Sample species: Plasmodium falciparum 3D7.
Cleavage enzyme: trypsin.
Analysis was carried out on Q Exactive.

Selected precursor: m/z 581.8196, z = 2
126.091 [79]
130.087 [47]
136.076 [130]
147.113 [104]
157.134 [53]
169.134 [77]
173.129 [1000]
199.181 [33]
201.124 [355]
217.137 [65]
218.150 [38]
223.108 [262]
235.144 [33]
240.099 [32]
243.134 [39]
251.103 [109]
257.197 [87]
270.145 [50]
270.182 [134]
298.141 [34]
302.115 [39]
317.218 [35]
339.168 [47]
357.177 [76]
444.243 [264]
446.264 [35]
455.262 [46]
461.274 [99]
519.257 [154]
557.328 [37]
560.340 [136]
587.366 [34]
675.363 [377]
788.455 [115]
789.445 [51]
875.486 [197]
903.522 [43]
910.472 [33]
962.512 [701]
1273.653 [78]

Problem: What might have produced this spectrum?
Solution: SLSSIDVNSLK [confident]

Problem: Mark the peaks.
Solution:
y(1)-NH3 130.09
y(1) 147.11
a(2) 173.13
b(2) 201.12
b(3)-H2O 270.15
b(4)-H2O 357.18
y(4)-NH3 444.24
y(4) 461.27
y(5) 560.34
y(6) 675.36
y(7) 788.46
y(8) 875.49
y(9) 962.51

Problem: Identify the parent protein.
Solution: EF-hand calcium-binding domain-containing protein, putative (PF3D7_1463900, Q8IKJ8), residues 1003 to 1013.

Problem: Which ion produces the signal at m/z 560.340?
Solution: At m/z 560.340 the ion is y(5), which denotes the last 5 residues (VNSLK), charge 1+.

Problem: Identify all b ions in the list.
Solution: b2.

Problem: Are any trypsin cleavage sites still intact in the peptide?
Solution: There are none.